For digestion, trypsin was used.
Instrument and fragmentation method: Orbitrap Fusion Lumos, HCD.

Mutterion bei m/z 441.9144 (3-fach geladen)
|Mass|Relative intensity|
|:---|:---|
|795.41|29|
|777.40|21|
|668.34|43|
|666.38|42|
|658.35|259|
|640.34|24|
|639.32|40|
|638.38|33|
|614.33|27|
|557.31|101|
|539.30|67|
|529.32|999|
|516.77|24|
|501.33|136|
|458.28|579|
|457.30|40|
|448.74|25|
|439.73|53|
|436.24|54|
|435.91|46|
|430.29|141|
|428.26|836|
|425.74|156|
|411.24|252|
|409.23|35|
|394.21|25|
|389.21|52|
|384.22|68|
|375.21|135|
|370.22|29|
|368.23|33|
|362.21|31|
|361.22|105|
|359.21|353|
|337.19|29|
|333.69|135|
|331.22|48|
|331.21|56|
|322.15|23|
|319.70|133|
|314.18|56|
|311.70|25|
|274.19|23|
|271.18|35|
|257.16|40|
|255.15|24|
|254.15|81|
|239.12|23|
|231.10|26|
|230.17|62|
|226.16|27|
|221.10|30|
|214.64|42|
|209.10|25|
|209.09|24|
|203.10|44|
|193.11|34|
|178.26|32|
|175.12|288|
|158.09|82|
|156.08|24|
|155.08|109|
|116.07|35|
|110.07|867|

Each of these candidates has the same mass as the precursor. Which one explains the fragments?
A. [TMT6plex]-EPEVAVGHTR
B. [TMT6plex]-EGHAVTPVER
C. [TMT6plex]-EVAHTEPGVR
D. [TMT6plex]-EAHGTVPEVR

[TMT6plex]-EVAHTEPGVR, option C. Matched b and y ions by option: 4 for A, 3 for B, 15 for C and 3 for D.

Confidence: 99%
Assignments: b3 529.32; imm H 110.07; y4 428.26; b2 458.28; b1 359.21; y1 175.12; y6 658.35; y4-NH3 411.24; a2 430.29; a3 501.33; b4++ 333.69; b5-H2O++ 375.21; internal-PG 155.08; y5 557.31; y1-NH3 158.09; internal-PGV 254.15; b5++ 384.22; y5-H2O 539.30; intact tag 230.17; y3 331.21; y3-NH3 314.18; p-H2O+++ isotope 436.24; b6-H2O++ 439.73; y7-H2O++ 389.21; a1 331.22; p-H2O+++ 435.91; internal-TE-CO 203.10; b4 666.38; y4++ 214.64; y2-NH3 257.16; a4 638.38; internal-HT-H2O 221.10; y7 795.41; internal-TE 231.10; b6++ 448.74; internal-AH 209.10; b8-H2O++ 516.77; y6-H2O 640.34; y2 274.19; internal-HT 239.12; y7-H2O 777.40